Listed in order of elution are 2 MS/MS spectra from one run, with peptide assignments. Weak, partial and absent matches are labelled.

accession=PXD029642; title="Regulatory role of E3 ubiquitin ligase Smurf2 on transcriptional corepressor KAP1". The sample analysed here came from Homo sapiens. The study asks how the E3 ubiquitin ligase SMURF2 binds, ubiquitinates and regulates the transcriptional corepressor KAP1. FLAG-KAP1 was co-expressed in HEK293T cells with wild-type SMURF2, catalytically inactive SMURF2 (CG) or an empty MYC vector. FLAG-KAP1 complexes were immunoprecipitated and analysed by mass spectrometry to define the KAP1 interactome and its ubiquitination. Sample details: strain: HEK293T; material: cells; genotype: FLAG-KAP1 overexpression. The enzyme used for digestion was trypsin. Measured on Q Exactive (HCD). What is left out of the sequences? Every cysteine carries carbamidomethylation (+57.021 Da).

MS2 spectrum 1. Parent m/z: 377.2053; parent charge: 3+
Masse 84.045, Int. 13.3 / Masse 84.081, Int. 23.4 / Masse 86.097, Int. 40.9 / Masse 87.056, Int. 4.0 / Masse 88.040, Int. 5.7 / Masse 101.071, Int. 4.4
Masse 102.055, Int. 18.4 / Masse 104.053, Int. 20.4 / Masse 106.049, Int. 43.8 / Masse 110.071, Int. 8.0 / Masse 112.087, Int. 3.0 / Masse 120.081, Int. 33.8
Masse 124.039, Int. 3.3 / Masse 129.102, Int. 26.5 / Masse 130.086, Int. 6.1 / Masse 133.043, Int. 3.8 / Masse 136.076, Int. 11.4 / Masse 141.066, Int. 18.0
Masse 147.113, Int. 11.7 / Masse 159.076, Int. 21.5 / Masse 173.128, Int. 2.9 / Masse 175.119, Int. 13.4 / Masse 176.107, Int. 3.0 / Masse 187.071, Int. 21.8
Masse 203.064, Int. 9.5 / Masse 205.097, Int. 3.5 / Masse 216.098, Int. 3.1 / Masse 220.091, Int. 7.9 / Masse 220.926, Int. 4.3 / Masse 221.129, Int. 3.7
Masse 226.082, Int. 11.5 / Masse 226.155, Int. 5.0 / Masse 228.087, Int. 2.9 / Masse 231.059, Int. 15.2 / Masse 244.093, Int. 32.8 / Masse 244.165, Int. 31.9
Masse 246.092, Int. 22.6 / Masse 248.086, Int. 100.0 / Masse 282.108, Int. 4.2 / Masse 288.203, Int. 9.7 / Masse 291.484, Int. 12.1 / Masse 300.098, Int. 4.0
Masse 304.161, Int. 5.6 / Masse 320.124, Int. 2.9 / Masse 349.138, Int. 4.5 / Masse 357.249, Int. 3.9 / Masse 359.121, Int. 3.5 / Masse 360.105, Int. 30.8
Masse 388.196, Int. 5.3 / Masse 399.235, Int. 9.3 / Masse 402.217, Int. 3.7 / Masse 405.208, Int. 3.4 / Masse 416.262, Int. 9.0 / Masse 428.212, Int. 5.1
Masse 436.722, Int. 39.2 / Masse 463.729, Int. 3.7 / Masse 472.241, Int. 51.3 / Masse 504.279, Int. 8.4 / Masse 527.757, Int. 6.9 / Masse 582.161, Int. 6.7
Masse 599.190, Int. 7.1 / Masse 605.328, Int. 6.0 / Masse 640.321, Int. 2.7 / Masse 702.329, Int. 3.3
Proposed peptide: KICANDAIPK (prob. 70%)
Precursor neutral mass: 1128.594 Da
Fragment matches:
imm. K-17 84.081
imm. L/I 86.097
imm. N 87.056
imm. D 88.040
y1-18 129.102
y1-17 130.086
imm. C(cam) 133.043
y1 147.113
y2-18 226.155
y2 244.165
y3 357.249
b3 402.217
b6 702.329

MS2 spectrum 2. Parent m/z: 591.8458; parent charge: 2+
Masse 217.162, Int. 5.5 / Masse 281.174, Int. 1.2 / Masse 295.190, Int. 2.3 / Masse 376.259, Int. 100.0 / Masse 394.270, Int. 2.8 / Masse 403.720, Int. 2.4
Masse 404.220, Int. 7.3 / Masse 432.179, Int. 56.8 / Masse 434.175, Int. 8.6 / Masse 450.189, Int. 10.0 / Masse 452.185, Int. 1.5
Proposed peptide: no peptide assigned
Precursor neutral mass: 1181.677 Da